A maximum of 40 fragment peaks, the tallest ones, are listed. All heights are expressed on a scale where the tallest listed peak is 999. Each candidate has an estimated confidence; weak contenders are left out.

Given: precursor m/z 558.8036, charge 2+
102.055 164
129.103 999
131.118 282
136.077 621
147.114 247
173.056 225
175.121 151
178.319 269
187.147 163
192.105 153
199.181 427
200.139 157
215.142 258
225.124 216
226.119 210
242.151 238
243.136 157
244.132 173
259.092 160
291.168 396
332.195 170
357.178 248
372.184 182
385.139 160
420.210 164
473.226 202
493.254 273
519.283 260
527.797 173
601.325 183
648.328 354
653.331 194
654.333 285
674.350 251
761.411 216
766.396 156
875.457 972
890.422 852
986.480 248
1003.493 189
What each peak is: 102.06 (imm. E) | 129.10 (y1-H2O) | 147.11 (y1) | 225.12 (b2-NH3) | 242.15 (b2) | 291.17 (y3) | 357.18 (internal-NIQ[Deamidated]) | 420.21 (y4) | 493.25 (y9-H2O++) | 519.28 (y5) | 648.33 (y6) | 761.41 (y7) | 875.46 (y8) | 986.48 (y9-NH3) | 1003.49 (y9)
Likeliest peptide: IQNIQ[Deamidated]VESGK (prob. 98%)
PTMs: deamidation on Q5
Elemental formula: C47H81N13O18
Calculated monoisotopic mass: 1115.5823 Da
Bond coverage: 8 of 9
Measured neutral mass: 1115.593 Da
Order taken from the database: S8-G9

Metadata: Proteolysis: trypsin. Which instrument and fragmentation? Orbitrap Fusion Lumos and HCD.